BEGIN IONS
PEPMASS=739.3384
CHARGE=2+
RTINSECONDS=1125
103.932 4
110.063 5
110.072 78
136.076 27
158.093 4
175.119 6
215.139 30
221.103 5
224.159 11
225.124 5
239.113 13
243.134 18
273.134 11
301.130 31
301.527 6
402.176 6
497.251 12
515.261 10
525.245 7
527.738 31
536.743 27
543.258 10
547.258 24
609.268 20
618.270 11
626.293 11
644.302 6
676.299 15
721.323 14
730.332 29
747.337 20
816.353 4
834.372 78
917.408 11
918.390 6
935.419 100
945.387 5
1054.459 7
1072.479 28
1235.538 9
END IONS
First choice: ELYHTSAESNNGR (very high)
Mods: none
Molecular formula: C60H92N20O24
Monoisotopic mass: 1476.6593 Da
Error: +2.0 ppm
Bonds covered: 8 of 12
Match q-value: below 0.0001
Residues whose order the peaks leave open: E1-L2, S9-G12
Fragment annotation: 110.072 (Imm-H), 136.076 (Imm-Y), 158.093 (y1-NH3), 175.119 (y1), 215.139 (a2), 221.103 (internal HT-H2O), 225.124 (b2-H2O), 239.113 (internal HT), 243.134 (b2), 273.134 (internal YH-CO), 301.130 (internal YH), 402.176 (internal YHT), 515.261 (a4), 525.245 (b4-H2O), 527.738 (y10-H2O++), 536.743 (y10++), 543.258 (b4), 547.258 (y5), 609.268 (y11-H2O++), 618.270 (y11++), 626.293 (b5-H2O), 644.302 (b5), 676.299 (y6), 730.332 (precursor-H2O++), 747.337 (y7), 816.353 (y8-H2O), 834.372 (y8), 917.408 (y9-H2O), 918.390 (y9-NH3), 935.419 (y9), 1054.459 (y10-H2O), 1072.479 (y10), 1235.538 (y11)

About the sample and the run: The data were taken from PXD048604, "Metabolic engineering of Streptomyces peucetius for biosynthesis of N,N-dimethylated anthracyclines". This sample is of Streptomyces peucetius subsp. caesius origin. Peptides were generated by digestion with trypsin. Note that the data were acquired on Q Exactive HF with HCD fragmentation.